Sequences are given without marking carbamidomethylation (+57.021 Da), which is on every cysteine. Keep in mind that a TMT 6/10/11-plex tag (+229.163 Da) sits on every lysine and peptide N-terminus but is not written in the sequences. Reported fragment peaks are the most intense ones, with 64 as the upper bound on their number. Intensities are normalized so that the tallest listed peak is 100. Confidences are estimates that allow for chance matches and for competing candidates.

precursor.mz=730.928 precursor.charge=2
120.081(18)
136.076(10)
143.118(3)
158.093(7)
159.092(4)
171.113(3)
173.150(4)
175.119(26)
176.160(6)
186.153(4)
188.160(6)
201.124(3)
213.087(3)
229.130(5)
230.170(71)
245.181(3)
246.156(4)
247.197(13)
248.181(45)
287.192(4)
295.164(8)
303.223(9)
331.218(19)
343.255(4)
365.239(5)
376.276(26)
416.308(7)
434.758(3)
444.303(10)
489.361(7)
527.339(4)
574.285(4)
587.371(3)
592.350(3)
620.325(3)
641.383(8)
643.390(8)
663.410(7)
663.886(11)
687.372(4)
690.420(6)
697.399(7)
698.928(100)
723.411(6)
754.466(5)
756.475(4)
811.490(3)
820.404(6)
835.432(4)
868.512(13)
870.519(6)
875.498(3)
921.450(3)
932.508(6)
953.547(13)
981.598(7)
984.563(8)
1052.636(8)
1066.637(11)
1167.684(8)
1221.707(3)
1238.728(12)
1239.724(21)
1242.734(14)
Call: TLM(+15.99)NLGGLAVAR [0.99]
Modified residues: oxidation on M3
Monoisotopic mass: 1459.8384 Da
Backbone bonds with an ion: 8 of 11
Peak annotations: 158.093 (y1-NH3), 175.119 (y1), 229.130 (y2-NH3), 230.170 (intact tag), 246.156 (y2), 303.223 (a1), 331.218 (b1), 416.308 (a2), 444.303 (b2), 527.339 (b3-CH4SO), 641.383 (b4-CH4SO), 643.390 (y7), 687.372 (b4-H2O), 698.928 (precursor-CH4SO(2+)), 754.466 (b5-CH4SO), 756.475 (y8), 811.490 (b6-CH4SO), 868.512 (b7-CH4SO), 870.519 (y9), 932.508 (b7), 981.598 (b8-CH4SO), 1052.636 (b9-CH4SO), 1066.637 (y11-CH4SO)

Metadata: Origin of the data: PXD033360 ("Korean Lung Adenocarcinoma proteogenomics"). Sampled organism(s): Homo sapiens. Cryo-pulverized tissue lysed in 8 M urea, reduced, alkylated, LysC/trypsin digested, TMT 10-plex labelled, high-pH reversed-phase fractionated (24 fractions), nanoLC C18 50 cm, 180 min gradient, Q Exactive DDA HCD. Experimental condition: material: lung tissue; clinical group: never-smoker lung adenocarcinoma without EGFR or ALK alteration; extract: tryptic peptides, high-pH reversed-phase fraction, global proteome; fraction: 2. Enzymatic digestion was performed using trypsin. Note that the data were acquired on Q Exactive with HCD fragmentation.